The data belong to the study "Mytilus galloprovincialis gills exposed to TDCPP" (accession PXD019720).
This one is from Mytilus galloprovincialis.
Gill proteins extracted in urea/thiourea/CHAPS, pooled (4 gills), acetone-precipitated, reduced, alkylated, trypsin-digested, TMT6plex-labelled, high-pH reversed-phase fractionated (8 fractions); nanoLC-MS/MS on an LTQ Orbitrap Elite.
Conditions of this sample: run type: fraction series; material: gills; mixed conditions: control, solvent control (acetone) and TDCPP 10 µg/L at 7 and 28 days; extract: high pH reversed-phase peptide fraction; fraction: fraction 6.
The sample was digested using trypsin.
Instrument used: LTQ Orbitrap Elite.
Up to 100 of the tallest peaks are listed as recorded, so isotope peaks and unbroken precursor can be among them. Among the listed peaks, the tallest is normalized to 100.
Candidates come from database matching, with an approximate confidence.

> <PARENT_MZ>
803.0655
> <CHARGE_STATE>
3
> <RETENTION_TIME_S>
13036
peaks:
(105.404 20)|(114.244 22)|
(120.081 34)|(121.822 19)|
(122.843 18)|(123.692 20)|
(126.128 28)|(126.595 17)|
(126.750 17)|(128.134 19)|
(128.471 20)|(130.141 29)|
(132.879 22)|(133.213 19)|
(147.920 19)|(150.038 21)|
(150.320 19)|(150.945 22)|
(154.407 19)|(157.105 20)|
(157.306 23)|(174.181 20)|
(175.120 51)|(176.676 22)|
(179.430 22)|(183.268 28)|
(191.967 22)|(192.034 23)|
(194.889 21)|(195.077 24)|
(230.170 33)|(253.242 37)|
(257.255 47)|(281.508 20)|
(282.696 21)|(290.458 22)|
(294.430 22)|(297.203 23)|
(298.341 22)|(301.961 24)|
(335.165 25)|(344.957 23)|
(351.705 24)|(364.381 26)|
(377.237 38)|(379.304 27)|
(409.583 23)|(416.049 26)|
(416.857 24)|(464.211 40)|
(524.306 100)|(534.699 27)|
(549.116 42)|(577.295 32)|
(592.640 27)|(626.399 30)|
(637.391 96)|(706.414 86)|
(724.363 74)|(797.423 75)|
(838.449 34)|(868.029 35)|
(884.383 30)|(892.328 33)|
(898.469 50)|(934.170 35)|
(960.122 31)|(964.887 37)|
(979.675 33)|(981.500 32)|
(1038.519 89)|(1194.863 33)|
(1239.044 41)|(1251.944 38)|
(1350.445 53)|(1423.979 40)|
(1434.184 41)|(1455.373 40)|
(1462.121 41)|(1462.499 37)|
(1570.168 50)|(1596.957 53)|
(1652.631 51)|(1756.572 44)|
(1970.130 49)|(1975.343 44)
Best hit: [+229.1629]-FFLC[+57.0215]TLDNEGGSLFLSSDR, almost certain
Molecular formula: C104[13C]4H164N25[15N]O34S
Precursor error: +0.8 ppm
Matched intensity: 28%
Bonds covered: 11 of 18
Source protein: Cilia- and flagella-associated protein 161 (MGAL_10B009340, A0A8B6F3H7)
Residues: 150-168
Measured neutral mass: 2406.175 Da
Stretches of unproven order: L6-E9, G11-L13, S16-D18
Marked peaks:
120.081: imm(F)
126.128: reporter
128.134: reporter
130.141: reporter
175.120: y1
230.170: tag ion
377.237: b1
464.211: y4
524.306: b2
577.295: y5
637.391: b3
724.363: y6
797.423: b4
898.469: b5
981.500: y9
1038.519: y10